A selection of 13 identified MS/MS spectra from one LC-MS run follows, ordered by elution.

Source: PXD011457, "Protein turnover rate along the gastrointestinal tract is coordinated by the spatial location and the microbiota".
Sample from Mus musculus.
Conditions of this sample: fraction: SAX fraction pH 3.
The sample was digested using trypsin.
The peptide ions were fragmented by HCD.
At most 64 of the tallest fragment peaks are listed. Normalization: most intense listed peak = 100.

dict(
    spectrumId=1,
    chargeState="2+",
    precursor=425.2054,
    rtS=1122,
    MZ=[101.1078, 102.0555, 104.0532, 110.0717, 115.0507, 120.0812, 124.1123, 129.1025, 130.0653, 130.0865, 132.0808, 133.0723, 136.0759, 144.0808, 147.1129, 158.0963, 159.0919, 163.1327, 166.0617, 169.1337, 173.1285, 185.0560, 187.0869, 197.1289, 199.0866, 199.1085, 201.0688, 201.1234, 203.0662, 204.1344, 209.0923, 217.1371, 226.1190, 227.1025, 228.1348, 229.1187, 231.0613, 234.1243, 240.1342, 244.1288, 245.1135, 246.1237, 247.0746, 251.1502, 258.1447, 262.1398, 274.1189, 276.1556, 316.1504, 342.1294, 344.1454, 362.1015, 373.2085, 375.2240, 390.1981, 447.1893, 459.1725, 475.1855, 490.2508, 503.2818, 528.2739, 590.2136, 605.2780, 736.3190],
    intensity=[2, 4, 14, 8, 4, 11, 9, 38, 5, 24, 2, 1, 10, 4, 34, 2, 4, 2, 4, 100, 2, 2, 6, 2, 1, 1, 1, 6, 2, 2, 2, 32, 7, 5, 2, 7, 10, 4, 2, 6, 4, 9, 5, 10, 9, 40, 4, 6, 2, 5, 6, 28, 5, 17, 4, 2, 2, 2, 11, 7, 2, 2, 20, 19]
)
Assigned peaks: 147.11: y1, 262.14: y2, 375.22: y3, 490.25: y4, 605.28: y5, 736.32: y6, 475.19: b4, 129.10: y1-H2O, 130.09: y1-NH3, 244.13: y2-H2O, 245.11: y2-NH3, 217.14: a2, 447.19: a4, 344.15: DDL internal, 362.10: MDD internal, 459.17: DDLD internal, 101.11: immonium K, 104.05: immonium M
Interpretation: LMDDLDK
Assignment confidence: near certain
Precursor error: +1.5 ppm; From protein: Calmodulin-regulated spectrin-associated protein 3 (Camsap3, Q80VC9); Location: 993-999; Organism: Mus musculus

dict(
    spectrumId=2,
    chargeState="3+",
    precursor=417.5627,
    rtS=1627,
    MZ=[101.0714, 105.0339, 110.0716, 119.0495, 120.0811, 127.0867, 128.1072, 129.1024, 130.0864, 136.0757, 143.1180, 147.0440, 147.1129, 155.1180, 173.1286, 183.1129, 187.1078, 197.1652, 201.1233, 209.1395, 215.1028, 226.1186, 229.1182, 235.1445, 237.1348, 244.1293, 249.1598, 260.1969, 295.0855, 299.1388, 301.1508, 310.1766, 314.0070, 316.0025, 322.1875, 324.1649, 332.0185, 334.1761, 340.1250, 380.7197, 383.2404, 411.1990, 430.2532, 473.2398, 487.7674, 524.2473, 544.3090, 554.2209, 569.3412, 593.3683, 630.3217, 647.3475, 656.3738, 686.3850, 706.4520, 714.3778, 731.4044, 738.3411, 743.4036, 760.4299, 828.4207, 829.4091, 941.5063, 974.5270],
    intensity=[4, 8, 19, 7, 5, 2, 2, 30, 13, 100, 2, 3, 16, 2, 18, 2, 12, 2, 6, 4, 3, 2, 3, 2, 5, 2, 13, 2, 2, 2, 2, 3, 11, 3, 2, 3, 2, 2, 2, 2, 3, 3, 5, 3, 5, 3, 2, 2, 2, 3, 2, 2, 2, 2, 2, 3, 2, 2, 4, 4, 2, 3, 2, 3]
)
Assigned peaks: 147.11: y1, 647.35: y5, 430.25: y7^2, 974.53: y8, 487.77: y8^2, 544.31: y9^2, 760.43: b6, 380.72: b6^2, 129.10: y1-H2O, 130.09: y1-NH3, 244.13: y2-NH3, 630.32: y5-NH3, 473.24: b4-H2O, 743.40: b6-NH3, 249.16: a2, 187.11: DV-CO internal, 201.12: LD-CO internal, 215.10: DV internal, 229.12: LD internal, 136.08: immonium Y
Interpretation: YLDVIRETNK
Assignment confidence: near certain
Precursor error: -0.3 ppm

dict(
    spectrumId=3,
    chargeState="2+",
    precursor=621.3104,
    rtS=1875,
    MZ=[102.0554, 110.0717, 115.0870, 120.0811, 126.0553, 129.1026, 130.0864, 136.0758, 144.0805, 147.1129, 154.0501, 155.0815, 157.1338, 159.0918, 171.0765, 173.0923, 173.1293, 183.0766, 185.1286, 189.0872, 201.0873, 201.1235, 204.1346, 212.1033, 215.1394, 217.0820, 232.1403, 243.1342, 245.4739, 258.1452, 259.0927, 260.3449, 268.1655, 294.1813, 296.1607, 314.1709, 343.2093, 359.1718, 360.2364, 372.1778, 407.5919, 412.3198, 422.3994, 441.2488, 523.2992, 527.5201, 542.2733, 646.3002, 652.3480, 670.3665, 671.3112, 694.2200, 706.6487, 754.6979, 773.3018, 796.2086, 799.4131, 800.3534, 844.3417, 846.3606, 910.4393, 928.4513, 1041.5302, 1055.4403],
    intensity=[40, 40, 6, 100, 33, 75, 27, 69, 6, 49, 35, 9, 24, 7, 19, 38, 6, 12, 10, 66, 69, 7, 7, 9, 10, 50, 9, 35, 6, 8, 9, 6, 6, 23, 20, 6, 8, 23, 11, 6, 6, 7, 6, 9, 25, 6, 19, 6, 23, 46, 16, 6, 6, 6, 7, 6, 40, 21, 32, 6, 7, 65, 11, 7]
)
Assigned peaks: 147.11: y1, 360.24: y3, 523.30: y4, 670.37: y5, 799.41: y6, 928.45: y7, 1041.53: y8, 201.09: b2, 314.17: b3, 129.10: y1-H2O, 130.09: y1-NH3, 343.21: y3-NH3, 910.44: y7-H2O, 183.08: b2-H2O, 296.16: b3-H2O, 102.06: a1, 173.09: a2, 157.13: AL-CO internal, 185.13: AL internal, 215.14: LE-CO internal, 243.13: LE internal, 259.09: EE internal, 372.18: LEE internal, 120.08: immonium F, 136.08: immonium Y
Interpretation: EALEEFYGRK
Assignment confidence: near certain
Precursor error: -2.1 ppm; From protein: Diphthine methyl ester synthase (Dph5, Q9CWQ0); Location: 43-52; Organism: Mus musculus

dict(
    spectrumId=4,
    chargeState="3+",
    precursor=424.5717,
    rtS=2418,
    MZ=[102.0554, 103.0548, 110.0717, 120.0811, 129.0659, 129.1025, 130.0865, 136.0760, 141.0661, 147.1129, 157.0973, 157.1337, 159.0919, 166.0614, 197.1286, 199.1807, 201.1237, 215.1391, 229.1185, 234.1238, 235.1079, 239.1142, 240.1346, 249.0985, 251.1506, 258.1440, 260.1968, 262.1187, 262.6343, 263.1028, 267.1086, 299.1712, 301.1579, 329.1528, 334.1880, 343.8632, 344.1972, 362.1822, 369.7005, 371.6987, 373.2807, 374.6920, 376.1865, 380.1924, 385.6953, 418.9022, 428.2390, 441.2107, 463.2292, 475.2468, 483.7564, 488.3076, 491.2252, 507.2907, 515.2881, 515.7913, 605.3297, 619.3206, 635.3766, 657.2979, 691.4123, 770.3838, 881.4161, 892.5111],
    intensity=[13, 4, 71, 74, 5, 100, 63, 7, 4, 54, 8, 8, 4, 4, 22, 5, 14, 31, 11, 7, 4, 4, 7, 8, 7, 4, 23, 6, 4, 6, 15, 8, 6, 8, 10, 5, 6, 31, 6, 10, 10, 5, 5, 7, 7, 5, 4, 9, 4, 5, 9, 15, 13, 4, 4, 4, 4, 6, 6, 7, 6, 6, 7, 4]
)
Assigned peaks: 147.11: y1, 260.20: y2, 373.28: y3, 488.31: y4, 635.38: y5, 892.51: y7, 515.29: y8^2, 343.86: y8^3, 380.19: b3, 129.10: y1-H2O, 130.09: y1-NH3, 362.18: b3-H2O, 491.23: b4-H2O, 619.32: b5-H2O, 881.42: b7-H2O, 441.21: b7-H2O^2, 102.06: a1, 215.14: a2, 201.12: DL-CO internal, 229.12: DL internal, 235.11: FD-CO internal, 239.11: HE-CO internal, 240.13: EK-H2O internal, 249.10: HE-H2O internal, 251.15: LH internal, 258.14: EK internal, 263.10: FD internal, 267.11: HE internal, 376.19: FDL internal, 110.07: immonium H, 120.08: immonium F, 344.20: y8^3 13C, 515.79: y8^2 13C
Interpretation: ELHEKFDLLK
Assignment confidence: near certain
Precursor error: +0.9 ppm; From protein: Septin-11 (Septin11, Q8C1B7); Location: 362-371; Organism: Mus musculus

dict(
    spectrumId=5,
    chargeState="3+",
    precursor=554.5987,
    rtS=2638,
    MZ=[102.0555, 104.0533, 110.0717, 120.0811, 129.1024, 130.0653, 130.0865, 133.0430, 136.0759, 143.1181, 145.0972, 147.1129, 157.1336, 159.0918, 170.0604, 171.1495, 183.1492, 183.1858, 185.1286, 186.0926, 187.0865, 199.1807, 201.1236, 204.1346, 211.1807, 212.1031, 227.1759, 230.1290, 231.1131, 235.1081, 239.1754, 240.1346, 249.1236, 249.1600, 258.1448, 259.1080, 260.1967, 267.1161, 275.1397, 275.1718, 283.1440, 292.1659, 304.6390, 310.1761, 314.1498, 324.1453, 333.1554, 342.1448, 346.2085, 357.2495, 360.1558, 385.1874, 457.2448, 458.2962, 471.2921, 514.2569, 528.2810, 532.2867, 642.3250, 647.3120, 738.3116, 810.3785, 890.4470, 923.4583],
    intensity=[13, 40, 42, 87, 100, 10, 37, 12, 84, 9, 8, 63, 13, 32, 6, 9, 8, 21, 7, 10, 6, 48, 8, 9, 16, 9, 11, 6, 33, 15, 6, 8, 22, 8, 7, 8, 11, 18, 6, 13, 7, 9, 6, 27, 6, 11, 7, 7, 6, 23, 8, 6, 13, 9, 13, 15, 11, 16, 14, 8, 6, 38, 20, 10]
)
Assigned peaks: 147.11: y1, 260.20: y2, 357.25: y3, 458.30: y4, 890.45: y8, 514.26: y9^2, 129.10: y1-H2O, 130.09: y1-NH3, 259.11: b2-H2O, 360.16: b3-H2O, 102.06: a1, 249.12: a2, 110.07: immonium H, 120.08: immonium F, 159.09: immonium W
Interpretation: EFTAWHSDTETPLK
Assignment confidence: very likely
Precursor error: +0.6 ppm; From protein: Tripartite motif-containing protein 16 (Trim16, Q99PP9); Location: 467-480; Organism: Mus musculus

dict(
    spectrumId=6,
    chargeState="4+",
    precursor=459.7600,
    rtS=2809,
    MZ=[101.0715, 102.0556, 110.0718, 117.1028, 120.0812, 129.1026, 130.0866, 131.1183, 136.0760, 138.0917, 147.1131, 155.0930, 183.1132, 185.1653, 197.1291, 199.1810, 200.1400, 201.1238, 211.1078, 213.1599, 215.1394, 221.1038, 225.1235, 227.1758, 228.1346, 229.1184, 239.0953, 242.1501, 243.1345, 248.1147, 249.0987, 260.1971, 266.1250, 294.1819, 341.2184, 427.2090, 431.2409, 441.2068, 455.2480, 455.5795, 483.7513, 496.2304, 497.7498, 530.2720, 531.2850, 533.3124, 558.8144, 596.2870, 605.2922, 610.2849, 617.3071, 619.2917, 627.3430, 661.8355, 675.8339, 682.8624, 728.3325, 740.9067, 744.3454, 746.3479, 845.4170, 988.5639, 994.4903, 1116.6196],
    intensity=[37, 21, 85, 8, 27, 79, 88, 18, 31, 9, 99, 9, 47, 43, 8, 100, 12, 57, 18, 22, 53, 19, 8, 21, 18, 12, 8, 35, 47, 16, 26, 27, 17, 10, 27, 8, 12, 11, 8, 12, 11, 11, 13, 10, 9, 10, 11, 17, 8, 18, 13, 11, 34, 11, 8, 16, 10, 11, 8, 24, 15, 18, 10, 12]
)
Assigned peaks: 147.11: y1, 260.20: y2, 533.31: y4, 988.56: y8, 1116.62: y9, 558.81: y9^2, 627.34: y10^2, 740.91: y12^2, 227.18: b2, 129.10: y1-H2O, 130.09: y1-NH3, 682.86: y11-NH3^2, 199.18: a2, 101.07: immonium Q, 102.06: immonium E, 110.07: immonium H
Interpretation: LLEVQHQALRDC[+57.0215]LIK
Assignment confidence: near certain
Precursor error: +1.2 ppm; From protein: Unconventional myosin-VIIb (Myo7b, Q99MZ6); Location: 358-372; Organism: Mus musculus

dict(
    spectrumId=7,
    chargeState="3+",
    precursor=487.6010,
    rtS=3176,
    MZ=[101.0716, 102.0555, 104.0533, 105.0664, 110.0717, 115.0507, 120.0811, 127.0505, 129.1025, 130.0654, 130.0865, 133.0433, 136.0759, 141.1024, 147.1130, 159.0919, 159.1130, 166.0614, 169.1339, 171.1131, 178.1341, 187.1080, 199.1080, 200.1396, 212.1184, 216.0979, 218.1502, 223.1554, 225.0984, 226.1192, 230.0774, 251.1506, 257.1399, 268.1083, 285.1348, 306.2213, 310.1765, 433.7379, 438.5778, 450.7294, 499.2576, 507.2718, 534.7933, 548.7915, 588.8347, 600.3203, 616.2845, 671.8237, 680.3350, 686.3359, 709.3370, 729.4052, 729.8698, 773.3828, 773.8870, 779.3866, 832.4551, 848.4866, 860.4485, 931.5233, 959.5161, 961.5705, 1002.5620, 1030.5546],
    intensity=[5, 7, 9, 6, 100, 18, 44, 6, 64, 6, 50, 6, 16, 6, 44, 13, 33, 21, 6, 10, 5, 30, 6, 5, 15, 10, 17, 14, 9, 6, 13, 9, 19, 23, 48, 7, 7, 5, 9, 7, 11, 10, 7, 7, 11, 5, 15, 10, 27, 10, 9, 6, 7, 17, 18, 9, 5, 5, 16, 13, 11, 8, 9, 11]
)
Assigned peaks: 147.11: y1, 218.15: y2, 159.11: y3^2, 848.49: y7, 961.57: y8, 588.83: y10^2, 438.58: y11^3, 285.13: b2, 450.73: b7^2, 507.27: b8^2, 129.10: y1-H2O, 130.09: y1-NH3, 200.14: y2-H2O, 257.14: a2, 171.11: VA internal, 216.10: SQ internal, 225.10: HS internal, 101.07: immonium Q, 104.05: immonium M, 110.07: immonium H, 120.08: immonium F
Interpretation: FHSQLMRLMVAK
Assignment confidence: near certain
Precursor error: +1.3 ppm; From protein: Signal recognition particle 9 kDa protein (Srp9, P49962); Location: 65-76; Organism: Mus musculus

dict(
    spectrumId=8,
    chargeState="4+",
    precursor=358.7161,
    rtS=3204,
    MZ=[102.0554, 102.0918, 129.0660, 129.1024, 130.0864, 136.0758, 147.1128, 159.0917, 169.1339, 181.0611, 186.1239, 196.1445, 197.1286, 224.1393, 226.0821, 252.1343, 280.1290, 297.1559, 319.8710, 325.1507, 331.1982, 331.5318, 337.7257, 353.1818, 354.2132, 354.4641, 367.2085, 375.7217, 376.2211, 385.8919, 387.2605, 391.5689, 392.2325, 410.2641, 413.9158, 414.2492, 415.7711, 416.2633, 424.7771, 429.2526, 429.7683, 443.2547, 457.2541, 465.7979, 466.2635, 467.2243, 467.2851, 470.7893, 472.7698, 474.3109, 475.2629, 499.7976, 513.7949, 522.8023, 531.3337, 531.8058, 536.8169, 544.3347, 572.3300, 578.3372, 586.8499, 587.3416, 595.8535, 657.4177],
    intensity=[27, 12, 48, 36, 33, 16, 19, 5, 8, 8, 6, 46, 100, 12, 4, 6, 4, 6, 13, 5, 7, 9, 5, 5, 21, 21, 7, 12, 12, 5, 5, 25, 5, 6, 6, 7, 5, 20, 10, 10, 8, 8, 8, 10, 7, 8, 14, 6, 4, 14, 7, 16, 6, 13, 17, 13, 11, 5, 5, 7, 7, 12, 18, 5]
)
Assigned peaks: 147.11: y1, 424.78: y6^2, 474.31: y7^2, 531.33: y8^2, 595.85: y9^2, 429.25: b10^3, 129.10: y1-H2O, 130.09: y1-NH3, 416.26: y6-NH3^2, 465.80: y7-NH3^2, 586.85: y9-H2O^2, 587.34: y9-NH3^2, 224.14: b2-H2O, 353.18: b3-H2O, 467.22: b4-H2O, 354.21: prec-H2O^4, 102.06: immonium E, 136.08: immonium Y, 354.46: prec-H2O^4 13C
Interpretation: QIENVLRRYIK
Assignment confidence: near certain
Precursor error: -0.3 ppm; From protein: Eukaryotic translation initiation factor 2 subunit 2 (Eif2s2, Q99L45); Location: 264-274; Organism: Mus musculus

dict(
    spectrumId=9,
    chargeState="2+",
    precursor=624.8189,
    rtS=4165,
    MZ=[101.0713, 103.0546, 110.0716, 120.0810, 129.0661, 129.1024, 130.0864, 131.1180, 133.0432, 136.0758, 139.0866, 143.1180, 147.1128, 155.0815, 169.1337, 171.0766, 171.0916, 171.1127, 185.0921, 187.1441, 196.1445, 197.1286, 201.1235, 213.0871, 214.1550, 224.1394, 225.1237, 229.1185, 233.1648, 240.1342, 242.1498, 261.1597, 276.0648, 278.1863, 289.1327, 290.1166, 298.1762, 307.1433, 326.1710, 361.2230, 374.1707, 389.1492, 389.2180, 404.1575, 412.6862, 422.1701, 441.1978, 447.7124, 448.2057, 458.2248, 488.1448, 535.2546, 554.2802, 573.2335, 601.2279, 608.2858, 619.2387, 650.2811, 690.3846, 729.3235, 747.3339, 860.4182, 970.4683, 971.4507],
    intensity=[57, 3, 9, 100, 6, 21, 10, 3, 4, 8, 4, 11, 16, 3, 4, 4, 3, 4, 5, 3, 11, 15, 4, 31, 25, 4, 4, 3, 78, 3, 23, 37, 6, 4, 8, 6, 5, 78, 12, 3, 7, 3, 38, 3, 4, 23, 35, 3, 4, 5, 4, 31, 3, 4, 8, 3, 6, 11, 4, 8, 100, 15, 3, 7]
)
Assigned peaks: 147.11: y1, 307.14: y2, 422.17: y3, 535.25: y4, 650.28: y5, 747.33: y6, 374.17: y6^2, 860.42: y7, 261.16: b2, 389.22: b3, 129.10: y1-H2O, 130.09: y1-NH3, 289.13: y2-H2O, 290.12: y2-NH3, 404.16: y3-H2O, 729.32: y6-H2O, 970.47: y8-H2O, 971.45: y8-NH3, 233.16: a2, 361.22: a3, 185.09: PD-CO internal, 201.12: DI-CO internal, 213.09: PD internal, 214.16: LQ-CO internal, 229.12: DI internal, 242.15: LQ internal, 276.06: DC[+57.0215] internal, 326.17: IPD internal, 389.15: IDC[+57.0215] internal, 441.20: PDID internal, 601.23: PDIDC[+57.0215] internal, 101.07: immonium Q, 120.08: immonium F, 133.04: immonium C(cam)
Interpretation: FLQIPDIDC[+57.0215]K
Assignment confidence: near certain
Precursor error: +1.0 ppm; From protein: Beta-1,3-galactosyltransferase 5 (B3galt5, Q9JI67); Location: 42-51; Organism: Mus musculus

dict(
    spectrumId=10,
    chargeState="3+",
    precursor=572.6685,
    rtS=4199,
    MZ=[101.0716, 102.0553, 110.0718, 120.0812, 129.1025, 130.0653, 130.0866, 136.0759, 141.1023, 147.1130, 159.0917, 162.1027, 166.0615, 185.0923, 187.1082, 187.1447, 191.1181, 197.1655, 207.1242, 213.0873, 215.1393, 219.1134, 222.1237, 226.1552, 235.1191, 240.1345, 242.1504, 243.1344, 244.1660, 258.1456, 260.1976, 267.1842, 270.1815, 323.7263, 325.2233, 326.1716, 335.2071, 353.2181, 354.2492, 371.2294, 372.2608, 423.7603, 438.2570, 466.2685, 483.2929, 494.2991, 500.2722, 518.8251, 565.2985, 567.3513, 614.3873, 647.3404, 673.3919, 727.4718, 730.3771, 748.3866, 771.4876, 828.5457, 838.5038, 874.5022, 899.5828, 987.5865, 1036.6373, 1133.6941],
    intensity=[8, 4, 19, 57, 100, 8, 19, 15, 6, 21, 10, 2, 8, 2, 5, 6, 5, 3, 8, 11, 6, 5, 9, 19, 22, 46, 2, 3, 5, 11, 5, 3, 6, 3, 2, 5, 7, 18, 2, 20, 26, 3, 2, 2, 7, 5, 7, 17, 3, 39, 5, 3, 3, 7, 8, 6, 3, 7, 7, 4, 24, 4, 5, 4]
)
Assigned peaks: 147.11: y1, 372.26: y3, 614.39: y5, 727.47: y6, 258.15: b2, 500.27: b4, 647.34: b5, 748.39: b6, 129.10: y1-H2O, 130.09: y1-NH3, 354.25: y3-H2O, 483.29: y4-H2O, 242.15: y4-H2O^2, 838.50: y7-NH3, 240.13: b2-H2O, 185.09: b3-H2O^2, 730.38: b6-H2O, 101.07: immonium Q, 102.06: immonium E, 120.08: immonium F
Interpretation: KEELFTLQLIEPKK
Assignment confidence: very likely
Also possible: KELEFTLQLIEPKK [long shot]
These differ by one swap of neighbours.
Precursor error: -1.9 ppm; From protein: PDZ domain-containing protein GIPC2 (Gipc2, Q9Z2H7); Location: 187-200; Organism: Mus musculus
Probably co-isolated: EKIPDPHALRLWLK, 3+, precursor 572.67. Ions: 260.20: y2, 371.23: b3, 828.55: y6, 899.58: y7, 1036.64: y8, 1133.69: y9

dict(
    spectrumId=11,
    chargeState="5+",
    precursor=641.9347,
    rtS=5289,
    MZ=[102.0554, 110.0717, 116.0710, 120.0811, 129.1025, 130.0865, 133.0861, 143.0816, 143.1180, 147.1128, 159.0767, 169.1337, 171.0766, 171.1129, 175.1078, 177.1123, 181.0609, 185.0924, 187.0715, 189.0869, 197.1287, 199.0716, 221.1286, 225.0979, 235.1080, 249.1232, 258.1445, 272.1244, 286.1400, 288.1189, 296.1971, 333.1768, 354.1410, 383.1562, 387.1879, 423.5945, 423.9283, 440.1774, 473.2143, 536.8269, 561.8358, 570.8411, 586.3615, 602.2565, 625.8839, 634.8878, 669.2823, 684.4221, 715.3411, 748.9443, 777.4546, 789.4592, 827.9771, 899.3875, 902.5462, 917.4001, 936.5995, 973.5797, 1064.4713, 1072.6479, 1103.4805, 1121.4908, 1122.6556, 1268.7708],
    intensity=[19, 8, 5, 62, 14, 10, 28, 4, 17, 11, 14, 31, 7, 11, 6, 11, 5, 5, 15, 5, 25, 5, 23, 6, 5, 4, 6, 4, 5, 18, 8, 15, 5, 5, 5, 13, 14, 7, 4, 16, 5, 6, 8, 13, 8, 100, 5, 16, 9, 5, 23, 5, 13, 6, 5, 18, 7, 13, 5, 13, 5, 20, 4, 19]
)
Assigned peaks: 147.11: y1, 333.18: y3, 789.46: y7, 902.55: y8, 973.58: y9, 1072.65: y10, 536.83: y10^2, 586.36: y11^2, 1268.77: y12, 634.89: y12^2, 423.59: y12^3, 684.42: y13^2, 748.94: y14^2, 777.45: y15^2, 827.98: y16^2, 249.12: b2, 473.21: b4, 602.26: b5, 715.34: b6, 917.40: b8, 1064.47: b9, 1121.49: b10, 129.10: y1-H2O, 130.09: y1-NH3, 258.14: y2-H2O, 625.88: y12-H2O^2, 899.39: b8-H2O, 1103.48: b10-H2O, 221.13: a2, 143.12: GL-CO internal, 159.08: TG internal, 169.13: VP-CO internal, 171.08: ST-H2O internal, 171.11: GL internal, 187.07: GE internal, 189.09: ST internal, 197.13: VP internal, 225.10: SH internal, 235.11: FS internal, 286.14: GEV internal, 288.12: TGE internal, 296.20: VPV internal, 354.14: SHE internal, 387.19: GLES internal, 102.06: immonium E, 110.07: immonium H, 120.08: immonium F, 423.93: y12^3 13C
Interpretation: TFSHELSDFGLESTTGEVPVVAIRTAKGEK
Assignment confidence: near certain
Precursor error: +2.1 ppm; From protein: Protein disulfide-isomerase A3 (Pdia3, P27773); Location: 306-335; Organism: Mus musculus

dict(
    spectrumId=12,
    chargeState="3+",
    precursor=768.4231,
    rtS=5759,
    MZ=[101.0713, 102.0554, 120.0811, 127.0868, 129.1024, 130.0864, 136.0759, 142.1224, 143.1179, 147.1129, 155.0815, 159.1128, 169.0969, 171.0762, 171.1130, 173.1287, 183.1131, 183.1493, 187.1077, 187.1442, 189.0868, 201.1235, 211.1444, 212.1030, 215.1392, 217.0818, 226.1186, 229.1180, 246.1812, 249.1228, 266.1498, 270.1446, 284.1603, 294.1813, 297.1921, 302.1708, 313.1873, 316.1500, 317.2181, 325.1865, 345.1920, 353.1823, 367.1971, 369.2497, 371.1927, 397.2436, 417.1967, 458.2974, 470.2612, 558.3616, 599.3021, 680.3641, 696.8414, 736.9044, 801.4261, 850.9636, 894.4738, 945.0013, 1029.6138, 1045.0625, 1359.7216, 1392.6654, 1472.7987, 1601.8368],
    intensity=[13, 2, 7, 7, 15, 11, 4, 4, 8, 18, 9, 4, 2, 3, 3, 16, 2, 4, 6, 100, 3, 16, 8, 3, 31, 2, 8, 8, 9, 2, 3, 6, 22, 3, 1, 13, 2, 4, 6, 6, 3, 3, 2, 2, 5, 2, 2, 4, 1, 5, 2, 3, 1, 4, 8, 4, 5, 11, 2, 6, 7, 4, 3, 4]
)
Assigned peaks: 147.11: y1, 246.18: y2, 317.22: y3, 159.11: y3^2, 558.36: y5, 1029.61: y9, 1359.72: y12, 680.36: y12^2, 1472.80: y13, 736.90: y13^2, 1601.84: y14, 801.43: y14^2, 850.96: y15^2, 894.47: y16^2, 945.00: y17^2, 1045.06: y19^2, 215.14: b2, 302.17: b3, 129.10: y1-H2O, 130.09: y1-NH3, 284.16: b3-H2O, 397.24: b4-H2O, 187.14: a2, 143.12: AV-CO internal, 169.10: SV-H2O internal, 171.08: TS-H2O internal, 171.11: AV internal, 173.13: LS-CO internal, 183.11: LS-H2O internal, 187.11: SV internal, 189.09: TS internal, 201.12: LS internal, 217.08: SE internal, 229.12: VE internal, 313.19: LQA internal, 316.15: SVE internal, 417.20: TSVE internal, 101.07: immonium Q, 102.06: immonium E
Interpretation: TLSLTSVELSENSLRDLQAVK
Assignment confidence: near certain
Precursor error: +4.1 ppm; From protein: NACHT, LRR and PYD domains-containing protein 6 (Nlrp6, Q91WS2); Location: 837-857; Organism: Mus musculus

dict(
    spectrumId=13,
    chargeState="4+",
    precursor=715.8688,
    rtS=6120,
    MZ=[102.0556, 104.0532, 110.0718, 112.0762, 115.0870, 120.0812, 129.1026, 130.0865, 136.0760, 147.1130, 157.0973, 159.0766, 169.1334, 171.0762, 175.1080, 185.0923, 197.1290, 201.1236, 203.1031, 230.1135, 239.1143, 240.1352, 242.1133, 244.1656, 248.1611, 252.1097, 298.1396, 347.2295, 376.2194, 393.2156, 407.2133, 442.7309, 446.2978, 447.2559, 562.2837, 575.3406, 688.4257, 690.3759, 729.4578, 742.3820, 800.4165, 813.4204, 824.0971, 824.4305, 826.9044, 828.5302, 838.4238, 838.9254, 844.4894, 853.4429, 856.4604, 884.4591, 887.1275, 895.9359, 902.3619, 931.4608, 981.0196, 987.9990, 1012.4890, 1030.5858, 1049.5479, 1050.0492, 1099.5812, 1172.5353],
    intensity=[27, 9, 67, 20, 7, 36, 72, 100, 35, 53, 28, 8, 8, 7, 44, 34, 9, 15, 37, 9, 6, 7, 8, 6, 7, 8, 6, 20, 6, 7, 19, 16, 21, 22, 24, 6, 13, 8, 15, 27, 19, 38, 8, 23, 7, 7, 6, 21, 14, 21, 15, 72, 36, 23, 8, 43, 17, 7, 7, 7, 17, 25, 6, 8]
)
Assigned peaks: 147.11: y1, 347.23: y3, 446.30: y4, 575.34: y5, 688.43: y6, 981.02: y16^2, 1049.55: y17^2, 800.42: y20^3, 824.10: y21^3, 203.10: b2, 129.10: y1-H2O, 130.09: y1-NH3, 185.09: b2-H2O, 175.11: a2, 230.11: SAA internal, 102.06: immonium E, 104.05: immonium M, 110.07: immonium H, 824.43: y21^3 13C, 1050.05: y17^2 13C
Interpretation: TTTSAAMVHC[+57.0215]LRQKTEDELLEVSLK
Assignment confidence: very likely
Precursor error: -0.3 ppm; From protein: Liver carboxylesterase 1 (Ces1, Q8VCC2); Location: 275-299; Organism: Mus musculus